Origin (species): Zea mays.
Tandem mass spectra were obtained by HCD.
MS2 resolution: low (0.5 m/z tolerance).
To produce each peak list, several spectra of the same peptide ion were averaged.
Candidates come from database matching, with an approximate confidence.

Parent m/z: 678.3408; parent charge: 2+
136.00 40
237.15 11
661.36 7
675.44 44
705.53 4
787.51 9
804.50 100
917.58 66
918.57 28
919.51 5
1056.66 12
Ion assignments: [(136.00, "imm Y"), (675.44, "y5"), (787.51, "y6-NH3"), (804.50, "y6"), (917.58, "y7"), (918.57, "y7 iso1")]
Proposed peptide: GYAFIEYVHTR - strong
Molecular formula: C64H90N16O17; Calculated monoisotopic mass: 1354.6670 Da; Bonds covered: 3 of 10; Order taken from the database: G1-F4, Y7-R11